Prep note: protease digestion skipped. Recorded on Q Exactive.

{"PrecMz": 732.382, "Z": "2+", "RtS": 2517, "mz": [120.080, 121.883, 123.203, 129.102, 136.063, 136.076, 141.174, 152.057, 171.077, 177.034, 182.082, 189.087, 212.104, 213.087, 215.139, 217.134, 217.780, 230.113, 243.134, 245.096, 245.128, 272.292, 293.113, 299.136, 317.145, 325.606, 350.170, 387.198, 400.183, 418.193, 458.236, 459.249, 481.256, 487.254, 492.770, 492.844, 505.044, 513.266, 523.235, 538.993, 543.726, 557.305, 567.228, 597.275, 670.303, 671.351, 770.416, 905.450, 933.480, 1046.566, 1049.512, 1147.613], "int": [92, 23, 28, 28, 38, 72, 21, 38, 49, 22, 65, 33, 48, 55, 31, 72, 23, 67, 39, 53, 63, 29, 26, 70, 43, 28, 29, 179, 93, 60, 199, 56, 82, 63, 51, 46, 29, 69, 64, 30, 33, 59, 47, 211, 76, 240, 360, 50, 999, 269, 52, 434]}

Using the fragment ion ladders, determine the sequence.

The precursor at m/z 732.382, charge 2+, has a neutral mass of 1462.749 Da.

y series, C-terminal end first, starting from the mass of water plus a proton (19.018):
y? 387.198: +368.180 = a gap, not read here
y? 458.236: +71.038 = A
y? 557.305: +99.069 = V
y? 671.351: +114.046 = N
y? 770.416: +99.065 = V
y? 933.480: +163.064 = Y
y? 1046.566: +113.086 = L/I
y? 1147.613: +101.047 = T
The whole peptide (MH+) lies 316.14 above the last y ion, matching a gap, not read here

b series, read from the N-terminus, starting from a proton (1.007):
b2 189.087: +188.080 = possibly G + M, or S + T
b3 317.145: +128.058 = Q
b4 418.193: +101.048 = T

That gives [188.080 Da]QTLYVNVA[368.180 Da]; these steps do not settle the rest. Each L may be isoleucine.

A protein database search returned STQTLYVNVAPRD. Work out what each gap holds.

ST accounts for the 188.080 gap (calc. 188.080).
PRD accounts for the 368.180 gap (calc. 368.181).
The peptide's calculated mass is 1462.742 Da.

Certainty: almost certain, 99%
What each peak is: y8 = 933.480 | y10 = 1147.613 | y7 = 770.416 | y9 = 1046.566 | y6 = 671.351 | y4 = 458.236 | y3 = 387.198 | b4-H2O = 400.183 | immonium Y = 136.076 | b3-H2O = 299.136 | b5-H2O = 513.266 | int. TQ = 230.113 | b4 = 418.193 | y5 = 557.305 | b2-H2O = 171.077 | int. TQ-H2O = 212.104 | b3 = 317.145 | b2 = 189.087 | int. TL = 215.139